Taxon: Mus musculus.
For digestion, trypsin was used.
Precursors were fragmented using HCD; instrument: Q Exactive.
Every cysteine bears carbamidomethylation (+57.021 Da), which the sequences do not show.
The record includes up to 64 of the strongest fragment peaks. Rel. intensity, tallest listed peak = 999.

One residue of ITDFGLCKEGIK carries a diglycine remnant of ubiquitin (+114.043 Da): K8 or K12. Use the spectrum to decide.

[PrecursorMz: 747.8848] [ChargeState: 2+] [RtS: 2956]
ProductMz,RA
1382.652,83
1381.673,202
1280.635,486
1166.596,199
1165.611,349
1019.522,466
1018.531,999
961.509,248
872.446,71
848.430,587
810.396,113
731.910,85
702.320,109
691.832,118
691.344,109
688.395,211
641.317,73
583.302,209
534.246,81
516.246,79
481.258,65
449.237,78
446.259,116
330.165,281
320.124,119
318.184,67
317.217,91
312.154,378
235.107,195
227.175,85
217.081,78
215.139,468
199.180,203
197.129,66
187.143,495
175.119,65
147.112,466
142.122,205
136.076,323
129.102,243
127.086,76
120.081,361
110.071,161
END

K8 fits y1 at 147.112, y3 at 317.217 and y4 at 446.259; the alternative, K12, fails to. Site = K8; peptide = ITDFGLCK[GG]EGIK.

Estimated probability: 99%
Ions assigned:
120.081 → imm F
129.102 → y1-H2O
147.112 → y1
187.143 → a2
197.129 → b2-H2O
215.139 → b2
217.081 → internal TD
312.154 → b3-H2O
317.217 → y3
320.124 → internal DFG
330.165 → b3
446.259 → y4
481.258 → y7++
516.246 → b5-H2O
583.302 → y9++
688.395 → y5
691.344 → y11++
848.430 → y6
961.509 → y7
1018.531 → y8
1280.635 → y10
1381.673 → y11